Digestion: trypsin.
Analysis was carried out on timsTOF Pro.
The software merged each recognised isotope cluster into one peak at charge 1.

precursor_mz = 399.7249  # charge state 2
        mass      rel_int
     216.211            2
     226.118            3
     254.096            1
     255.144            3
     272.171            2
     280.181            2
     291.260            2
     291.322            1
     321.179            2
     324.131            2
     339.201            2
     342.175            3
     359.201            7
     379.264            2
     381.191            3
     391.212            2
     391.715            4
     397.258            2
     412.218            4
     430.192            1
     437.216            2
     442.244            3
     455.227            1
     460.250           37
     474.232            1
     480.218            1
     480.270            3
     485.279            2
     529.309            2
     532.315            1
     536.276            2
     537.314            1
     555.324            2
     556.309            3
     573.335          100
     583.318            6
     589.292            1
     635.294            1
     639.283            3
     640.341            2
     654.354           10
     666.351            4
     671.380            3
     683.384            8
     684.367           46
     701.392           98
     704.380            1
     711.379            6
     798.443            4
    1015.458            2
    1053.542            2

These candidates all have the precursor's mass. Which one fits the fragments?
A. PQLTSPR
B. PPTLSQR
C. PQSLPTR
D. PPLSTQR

A
The b and y ions that match come to 7 for A, 1 for B, 3 for C and 1 for D.

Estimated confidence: near certain, 99%
Fragment matches:
m/z 573.335: y5
m/z 701.392: y6
m/z 684.367: y6-NH3
m/z 460.250: y4
m/z 683.384: y6-H2O
m/z 359.201: y3
m/z 798.443: parent
m/z 442.244: y4-H2O
m/z 226.118: b2
m/z 556.309: y5-NH3
m/z 342.175: y3-NH3
m/z 255.144: y2-NH3
m/z 555.324: y5-H2O
m/z 272.171: y2
m/z 339.201: b3
m/z 391.212: parent-NH3(2+)